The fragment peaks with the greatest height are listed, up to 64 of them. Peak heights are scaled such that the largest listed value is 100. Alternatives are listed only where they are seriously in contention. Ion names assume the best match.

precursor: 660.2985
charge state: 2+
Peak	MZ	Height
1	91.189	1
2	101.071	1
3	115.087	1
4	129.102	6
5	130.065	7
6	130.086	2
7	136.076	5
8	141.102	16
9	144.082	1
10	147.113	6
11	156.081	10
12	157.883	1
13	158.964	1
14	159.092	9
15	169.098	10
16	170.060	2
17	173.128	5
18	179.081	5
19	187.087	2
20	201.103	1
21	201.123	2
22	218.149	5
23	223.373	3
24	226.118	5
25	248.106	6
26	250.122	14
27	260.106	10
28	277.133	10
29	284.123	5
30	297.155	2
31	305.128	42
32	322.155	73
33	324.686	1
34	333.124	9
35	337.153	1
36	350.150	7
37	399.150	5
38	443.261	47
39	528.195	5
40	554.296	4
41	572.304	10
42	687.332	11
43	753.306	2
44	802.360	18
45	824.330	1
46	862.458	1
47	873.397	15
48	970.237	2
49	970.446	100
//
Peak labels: 147.113 (y_1); 218.149 (y_2); 443.261 (y_4); 572.304 (y_5); 687.332 (y_6); 802.360 (y_7); 873.397 (y_8); 970.446 (y_9); 350.150 (b_2); 129.102 (y_1-H2O); 130.086 (y_1-NH3); 201.123 (y_2-NH3); 554.296 (y_5-H2O); 322.155 (a_2); 141.102 (int. PA-CO); 169.098 (int. PA); 226.118 (int. PQ); 284.123 (int. PAD); 297.155 (int. PQA); 399.150 (int. PADD); 528.195 (int. PADDE); 101.071 (imm(Q)); 136.076 (imm(Y)); 159.092 (imm(W))
Rank 1: WYPADDEPQAK (0.99)
PTMs: none
Mass error: -0.4 ppm
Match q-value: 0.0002
From protein: 60S ribosomal protein L6 (BJF96_g4829, A0A2J8C4L0)
Protein positions: 29-39
Measured neutral mass: 1318.582 Da

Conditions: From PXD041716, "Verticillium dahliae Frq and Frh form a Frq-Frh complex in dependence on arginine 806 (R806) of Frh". Species sampled: Verticillium dahliae JR2. Peptides were produced with trypsin as the protease. Recorded on Q Exactive HF. Fragment peaks have been charge-reduced to 1+ wherever their charge could be determined.